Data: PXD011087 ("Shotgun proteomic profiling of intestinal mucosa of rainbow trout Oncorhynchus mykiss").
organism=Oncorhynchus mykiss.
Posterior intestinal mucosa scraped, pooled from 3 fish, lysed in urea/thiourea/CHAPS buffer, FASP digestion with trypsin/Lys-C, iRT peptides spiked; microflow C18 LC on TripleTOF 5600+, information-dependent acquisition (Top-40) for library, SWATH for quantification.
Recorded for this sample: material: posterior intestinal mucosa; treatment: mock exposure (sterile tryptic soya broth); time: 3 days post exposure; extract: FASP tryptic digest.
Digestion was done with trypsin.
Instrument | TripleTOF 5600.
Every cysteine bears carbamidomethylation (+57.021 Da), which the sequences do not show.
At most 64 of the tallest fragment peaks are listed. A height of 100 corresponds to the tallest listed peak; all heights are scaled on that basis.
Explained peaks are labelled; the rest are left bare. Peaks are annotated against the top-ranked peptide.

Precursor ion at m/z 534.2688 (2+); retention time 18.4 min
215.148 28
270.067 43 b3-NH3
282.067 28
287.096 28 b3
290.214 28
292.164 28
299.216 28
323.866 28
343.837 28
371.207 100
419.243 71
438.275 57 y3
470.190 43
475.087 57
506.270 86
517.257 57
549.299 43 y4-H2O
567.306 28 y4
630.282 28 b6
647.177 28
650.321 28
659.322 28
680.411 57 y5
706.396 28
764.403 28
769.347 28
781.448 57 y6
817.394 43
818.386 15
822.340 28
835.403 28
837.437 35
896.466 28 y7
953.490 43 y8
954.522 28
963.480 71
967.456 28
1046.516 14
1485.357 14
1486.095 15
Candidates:
  NGDTLEYKK 99%
Calculated monoisotopic mass: 1066.5295 Da; Error: -6.0 ppm; Backbone bonds with an ion: 6 of 8; Precursor neutral mass: 1066.523 Da; Order taken from the database: Y7-K9